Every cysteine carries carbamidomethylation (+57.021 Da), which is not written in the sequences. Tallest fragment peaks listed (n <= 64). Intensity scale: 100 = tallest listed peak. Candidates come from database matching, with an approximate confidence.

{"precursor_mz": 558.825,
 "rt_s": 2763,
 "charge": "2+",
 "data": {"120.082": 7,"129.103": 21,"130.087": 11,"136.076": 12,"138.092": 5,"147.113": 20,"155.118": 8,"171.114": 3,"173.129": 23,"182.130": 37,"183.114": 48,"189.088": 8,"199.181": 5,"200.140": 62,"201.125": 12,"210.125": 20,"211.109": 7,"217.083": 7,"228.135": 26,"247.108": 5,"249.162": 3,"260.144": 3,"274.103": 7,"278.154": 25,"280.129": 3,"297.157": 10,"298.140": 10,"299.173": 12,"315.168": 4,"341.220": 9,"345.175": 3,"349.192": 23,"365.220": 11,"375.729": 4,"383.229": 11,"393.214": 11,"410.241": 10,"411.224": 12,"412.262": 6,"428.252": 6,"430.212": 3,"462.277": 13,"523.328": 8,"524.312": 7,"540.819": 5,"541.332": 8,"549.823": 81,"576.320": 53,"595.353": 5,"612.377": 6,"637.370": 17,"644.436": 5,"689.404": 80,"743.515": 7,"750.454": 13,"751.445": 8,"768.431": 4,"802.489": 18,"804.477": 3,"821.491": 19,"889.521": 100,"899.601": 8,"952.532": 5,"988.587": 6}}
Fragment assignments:
* 129.103 = y1-H2O
* 130.087 = y1-NH3
* 147.113 = y1
* 173.129 = internal SL-CO
* 183.114 = internal SL-H2O
* 200.140 = a2
* 201.125 = internal SL
* 210.125 = b2-H2O
* 211.109 = b2-NH3
* 228.135 = b2
* 260.144 = y2-H2O
* 278.154 = y2
* 297.157 = b3-H2O
* 298.140 = b3-NH3
* 299.173 = internal NLA
* 315.168 = b3
* 341.220 = internal LIN
* 349.192 = y3
* 410.241 = b4-H2O
* 411.224 = b4-NH3
* 428.252 = b4
* 430.212 = internal NLAM
* 462.277 = y4
* 523.328 = b5-H2O
* 524.312 = b5-NH3
* 541.332 = b5
* 549.823 = precursor-H2O^2
* 576.320 = y5
* 637.370 = b6-H2O
* 689.404 = y6
* 750.454 = b7-H2O
* 751.445 = b7-NH3
* 802.489 = y7
* 821.491 = b8-H2O
* 889.521 = y8
* 952.532 = b9-H2O
* 988.587 = y9
Best hit: QVSLINLAMK
P(correct): 0.99
Other possibilities: none close
Mods: none
Formula: C49H89N13O14S
Calculated monoisotopic mass: 1115.6373 Da
Measured neutral mass: 1115.635 Da

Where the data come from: Material from Homo sapiens was analysed. The fragments were produced by HCD.